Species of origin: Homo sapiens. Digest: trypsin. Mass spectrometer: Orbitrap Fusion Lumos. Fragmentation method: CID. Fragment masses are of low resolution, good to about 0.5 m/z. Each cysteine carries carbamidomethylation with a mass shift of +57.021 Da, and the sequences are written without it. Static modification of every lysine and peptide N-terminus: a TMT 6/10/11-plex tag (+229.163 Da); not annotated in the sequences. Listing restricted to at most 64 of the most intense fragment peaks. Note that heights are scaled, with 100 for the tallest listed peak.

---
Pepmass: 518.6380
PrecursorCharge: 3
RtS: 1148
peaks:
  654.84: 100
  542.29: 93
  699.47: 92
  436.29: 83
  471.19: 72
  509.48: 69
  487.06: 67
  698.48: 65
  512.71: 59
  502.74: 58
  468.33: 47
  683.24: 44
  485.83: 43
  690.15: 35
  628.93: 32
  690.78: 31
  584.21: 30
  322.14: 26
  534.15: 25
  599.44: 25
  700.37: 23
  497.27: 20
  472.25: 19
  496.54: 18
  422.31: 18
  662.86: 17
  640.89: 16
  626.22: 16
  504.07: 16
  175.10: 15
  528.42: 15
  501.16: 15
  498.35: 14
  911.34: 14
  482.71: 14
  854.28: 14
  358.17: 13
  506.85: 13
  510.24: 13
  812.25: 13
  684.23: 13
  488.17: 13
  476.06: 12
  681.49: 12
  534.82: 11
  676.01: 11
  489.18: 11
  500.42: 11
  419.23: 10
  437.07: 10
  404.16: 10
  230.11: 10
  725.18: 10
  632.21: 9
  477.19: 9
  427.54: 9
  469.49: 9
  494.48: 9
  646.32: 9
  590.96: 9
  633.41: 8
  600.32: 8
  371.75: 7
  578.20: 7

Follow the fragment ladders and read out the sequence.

A neutral mass of 1552.892 Da follows from the precursor at m/z 518.6380 with charge 3+.

y ladder (C-terminus first), start = water + proton (19.018):
y1 175.10: +156.08 = R
y? 471.19: +296.09 = unidentified residues
y? 584.21: +113.02 = L/I
y? 683.24: +99.03 = V
y? 812.25: +129.01 = E
y? 911.34: +99.09 = V
From the last y ion to the whole peptide (MH+): 642.56 = unidentified residues

Start at 1.007 (a proton) and follow the b series from the N-terminus:
b1 358.17: +357.16 = Q with the terminal +229.16
b2 487.06: +128.89 = E

The complement of y 911.34 lies 156.51 from b 487.06: R

So far the sequence reads QERVEVL(296.09 Da)R, with masses in place of the unread parts. L = Leu or Ile.

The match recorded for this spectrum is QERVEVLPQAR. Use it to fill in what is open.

Gap 296.09 -> PQA (296.148)
The whole peptide comes to 1552.889 Da, against 1552.892 measured.

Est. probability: 99%
Peak annotations:
y1 175.10
y4 471.19
y5 584.21
y6 683.24
y7 812.25
y8 911.34
y9²⁺ 534.15
b1 358.17
b2 487.06
b3²⁺ 322.14
b4²⁺ 371.75
b5²⁺ 436.29
b6²⁺ 485.83
b7²⁺ 542.29
b8²⁺ 590.96
b9²⁺ 654.84
b10²⁺ 690.15
b3-NH3 626.22
p-H2O³⁺ 512.71
y4+i 472.25
b2+i 488.17
y6+i 684.23